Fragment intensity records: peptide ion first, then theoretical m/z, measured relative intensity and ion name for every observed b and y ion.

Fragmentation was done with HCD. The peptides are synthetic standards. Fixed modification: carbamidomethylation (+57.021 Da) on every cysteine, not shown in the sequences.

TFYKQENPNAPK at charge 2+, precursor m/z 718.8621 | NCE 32
(147.113, 10) "y1"
(244.166, 100) "y2"
(249.123, 70) "b2"
(315.203, 18) "y3"
(412.187, 9) "b3"
(429.246, 3) "y4"
(456.217, 2) "b7++"
(513.272, 29) "y9++"
(526.298, 46) "y5"
(540.282, 2) "b4"
(561.764, 2) "b9++"
(594.804, 39) "y10++"
(597.283, 5) "b10++"
(640.341, 24) "y6"
(668.340, 23) "b5"
(769.384, 35) "y7"
(797.383, 11) "b6"
(897.442, 71) "y8"
(911.426, 17) "b7"
(1025.537, 45) "y9"
(1122.521, 5) "b9"
(1188.601, 34) "y10"
(1193.559, 18) "b10"

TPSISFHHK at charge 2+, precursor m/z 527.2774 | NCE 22
(147.113, 15) "y1"
(199.108, 30) "b2"
(284.172, 24) "y2"
(286.140, 10) "b3"
(328.169, 1) "y5++"
(399.224, 12) "b4"
(421.231, 8) "y3"
(428.227, 72) "y7++"
(454.225, 14) "b8++"
(476.754, 100) "y8++"
(486.256, 7) "b5"
(568.299, 10) "y4"
(633.324, 2) "b6"
(655.331, 47) "y5"
(768.415, 12) "y6"
(770.383, 14) "b7"
(855.447, 37) "y7"
(907.442, 11) "b8"
(952.500, 3) "y8"

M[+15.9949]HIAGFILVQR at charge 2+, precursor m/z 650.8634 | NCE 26
(175.119, 4) "y1"
(285.102, 53) "b2"
(303.178, 5) "y2"
(398.186, 47) "b3"
(402.246, 5) "y3"
(469.223, 18) "b4"
(508.816, 2) "y9++"
(515.330, 8) "y4"
(526.244, 4) "b5"
(577.346, 7) "y10++"
(628.414, 8) "y5"
(673.313, 5) "b6"
(775.482, 4) "y6"
(786.397, 4) "b7"
(832.504, 37) "y7"
(899.481, 4) "b8"
(903.541, 100) "y8"
(1016.625, 56) "y9"

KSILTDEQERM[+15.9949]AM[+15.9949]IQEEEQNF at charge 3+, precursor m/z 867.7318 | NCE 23
(166.086, 20) "y1"
(280.129, 43) "y2"
(329.218, 2) "b3"
(408.188, 15) "y3"
(442.302, 3) "b4"
(537.230, 5) "y4"
(543.350, 2) "b5"
(600.815, 4) "b10++"
(658.377, 6) "b6"
(666.273, 5) "y5"
(674.332, 5) "b11++"
(709.851, 12) "b12++"
(783.369, 53) "b13++"
(787.420, 2) "b7"
(795.316, 5) "y6"
(839.911, 82) "b14++"
(903.940, 100) "b15++"
(923.374, 4) "y7"
(968.461, 74) "b16++"
(1032.982, 74) "b17++"
(1097.504, 78) "b18++"
(1161.533, 67) "b19++"
(1218.554, 9) "b20++"

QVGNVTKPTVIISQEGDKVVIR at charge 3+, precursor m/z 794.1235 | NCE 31
(175.119, 34) "y1"
(228.134, 26) "b2"
(285.156, 5) "b3"
(288.203, 11) "y2"
(307.721, 5) "y5++"
(387.271, 13) "y3"
(393.745, 7) "y7++"
(399.199, 7) "b4"
(486.340, 20) "y4"
(498.267, 8) "b5"
(512.793, 5) "b10++"
(522.296, 7) "y9++"
(565.812, 31) "y10++"
(569.335, 7) "b11++"
(599.315, 7) "b6"
(614.435, 41) "y5"
(622.354, 16) "y11++"
(625.877, 3) "b12++"
(678.896, 10) "y12++"
(728.430, 8) "y13++"
(729.462, 7) "y6"
(778.954, 5) "y14++"
(786.483, 61) "y7"
(827.480, 75) "y15++"
(891.528, 18) "y16++"
(915.526, 49) "y8"
(942.052, 38) "y17++"
(991.586, 7) "y18++"
(1024.579, 13) "b10"
(1043.584, 30) "y9"
(1048.607, 5) "y19++"
(1077.118, 34) "y20++"
(1130.616, 100) "y10"
(1137.663, 10) "b11"
(1243.700, 44) "y11"
(1356.785, 16) "y12"
(1455.853, 3) "y13"
(1653.953, 23) "y15"

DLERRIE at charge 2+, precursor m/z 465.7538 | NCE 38
(148.060, 15) "y1"
(229.118, 15) "b2"
(261.145, 4) "y2"
(287.177, 60) "y4++"
(335.685, 30) "b5++"
(351.698, 7) "y5++"
(392.227, 3) "b6++"
(408.240, 100) "y6++"
(417.246, 16) "y3"
(514.262, 5) "b4"
(573.347, 1) "y4"
(670.363, 4) "b5"

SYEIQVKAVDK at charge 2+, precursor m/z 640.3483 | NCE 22
(147.113, 33) "y1"
(251.103, 68) "b2"
(262.140, 44) "y2"
(361.208, 12) "y3"
(380.145, 100) "b3"
(394.237, 3) "y7++"
(432.245, 33) "y4"
(450.779, 36) "y8++"
(493.229, 27) "b4"
(515.301, 95) "y9++"
(560.340, 35) "y5"
(567.295, 3) "b10++"
(596.832, 26) "y10++"
(621.288, 18) "b5"
(659.409, 45) "y6"
(720.356, 22) "b6"
(787.467, 71) "y7"
(900.551, 52) "y8"
(919.488, 9) "b8"
(1018.557, 26) "b9"
(1029.594, 48) "y9"
(1133.584, 32) "b10"